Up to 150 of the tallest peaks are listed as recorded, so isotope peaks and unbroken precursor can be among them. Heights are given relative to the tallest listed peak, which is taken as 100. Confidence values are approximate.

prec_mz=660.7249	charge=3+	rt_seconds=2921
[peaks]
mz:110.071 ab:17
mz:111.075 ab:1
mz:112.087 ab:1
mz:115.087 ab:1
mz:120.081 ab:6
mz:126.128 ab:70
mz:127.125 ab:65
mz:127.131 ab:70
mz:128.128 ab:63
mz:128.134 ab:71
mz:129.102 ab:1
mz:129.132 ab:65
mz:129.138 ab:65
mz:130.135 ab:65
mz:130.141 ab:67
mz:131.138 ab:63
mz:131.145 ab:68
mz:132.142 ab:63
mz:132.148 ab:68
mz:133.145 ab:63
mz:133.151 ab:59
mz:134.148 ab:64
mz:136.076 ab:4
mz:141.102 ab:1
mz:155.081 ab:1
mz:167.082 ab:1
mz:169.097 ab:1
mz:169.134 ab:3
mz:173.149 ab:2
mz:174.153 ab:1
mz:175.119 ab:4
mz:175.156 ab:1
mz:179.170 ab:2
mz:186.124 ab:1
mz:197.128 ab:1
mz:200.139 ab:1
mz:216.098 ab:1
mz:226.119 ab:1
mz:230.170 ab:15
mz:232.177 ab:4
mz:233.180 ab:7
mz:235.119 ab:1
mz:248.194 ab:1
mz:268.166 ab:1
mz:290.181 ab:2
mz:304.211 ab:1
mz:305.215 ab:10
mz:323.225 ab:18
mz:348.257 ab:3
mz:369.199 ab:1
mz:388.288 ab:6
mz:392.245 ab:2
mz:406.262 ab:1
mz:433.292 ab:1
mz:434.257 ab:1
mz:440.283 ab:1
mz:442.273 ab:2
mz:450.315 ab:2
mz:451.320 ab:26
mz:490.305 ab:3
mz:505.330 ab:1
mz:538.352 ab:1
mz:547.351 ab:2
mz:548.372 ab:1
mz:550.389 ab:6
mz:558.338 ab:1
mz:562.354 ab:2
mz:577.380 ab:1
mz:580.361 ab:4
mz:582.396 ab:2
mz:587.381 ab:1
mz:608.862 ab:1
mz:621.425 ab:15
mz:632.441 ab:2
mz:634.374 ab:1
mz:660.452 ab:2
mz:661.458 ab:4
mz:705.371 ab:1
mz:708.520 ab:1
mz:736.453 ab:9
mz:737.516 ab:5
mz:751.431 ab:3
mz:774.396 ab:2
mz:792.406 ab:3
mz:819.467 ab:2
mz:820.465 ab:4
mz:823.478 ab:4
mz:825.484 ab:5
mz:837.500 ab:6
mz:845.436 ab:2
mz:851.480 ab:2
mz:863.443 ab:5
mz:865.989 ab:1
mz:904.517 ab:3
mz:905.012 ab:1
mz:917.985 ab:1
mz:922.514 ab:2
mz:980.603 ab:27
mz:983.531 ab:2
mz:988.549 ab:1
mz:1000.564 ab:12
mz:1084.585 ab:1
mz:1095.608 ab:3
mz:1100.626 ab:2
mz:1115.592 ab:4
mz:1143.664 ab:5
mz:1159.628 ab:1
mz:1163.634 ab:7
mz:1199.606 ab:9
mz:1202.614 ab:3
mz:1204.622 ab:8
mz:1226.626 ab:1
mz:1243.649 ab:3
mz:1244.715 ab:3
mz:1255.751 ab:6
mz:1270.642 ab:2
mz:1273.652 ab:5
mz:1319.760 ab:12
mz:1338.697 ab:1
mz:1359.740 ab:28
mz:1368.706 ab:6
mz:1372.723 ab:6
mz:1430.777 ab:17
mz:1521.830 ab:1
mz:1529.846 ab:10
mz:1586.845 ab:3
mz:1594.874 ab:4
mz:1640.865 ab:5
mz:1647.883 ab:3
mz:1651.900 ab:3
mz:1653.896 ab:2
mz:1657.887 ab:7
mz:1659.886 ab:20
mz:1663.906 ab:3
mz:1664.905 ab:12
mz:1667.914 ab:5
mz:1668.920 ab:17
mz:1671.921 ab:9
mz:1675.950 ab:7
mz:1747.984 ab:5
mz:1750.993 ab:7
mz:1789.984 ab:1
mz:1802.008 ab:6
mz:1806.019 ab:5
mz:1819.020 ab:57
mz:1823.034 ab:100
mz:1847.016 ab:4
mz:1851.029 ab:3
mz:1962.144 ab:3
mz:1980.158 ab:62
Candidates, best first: {"[TMTpro]-K[TMTpro]QDYTDAVK[TMTpro]": "99%"}
Mods: a TMTpro tag on the N-terminus, a TMTpro tag on K1 and a TMTpro tag on K9; Calculated monoisotopic mass: 1979.1509 Da; Mass error: +1.0 ppm; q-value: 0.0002; Organism: Rattus norvegicus; Precursor neutral mass: 1979.153 Da; Order taken from the database: none
Fragment assignments: 128.134 reporter ion, 126.128 reporter ion, 127.131 reporter ion, 131.145 reporter ion, 132.148 reporter ion, 130.141 reporter ion, 129.132 reporter ion, 130.135 reporter ion, 127.125 reporter ion, 129.138 reporter ion, 134.148 reporter ion, 131.138 reporter ion, 132.142 reporter ion, 128.128 reporter ion, 133.145 reporter ion, 1980.158 precursor, 133.151 reporter ion, 1359.740 b6, 980.603 b3, 451.320 y1, 1430.777 b7, 621.425 y3, 1000.564 y6, 1529.846 b8, 305.215 whole tag, 736.453 y4, 550.389 y2, 837.500 y5, 1143.664 b4, 737.516 b1, 1115.592 y7, 136.076 imm(Y), 1243.649 y8, 1244.715 b5, 983.531 y6-NH3, 1226.626 y8-NH3, 433.292 b2++

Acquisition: Material from Rattus norvegicus was analysed. Cleaved with trypsin. Instrument: Q Exactive HF.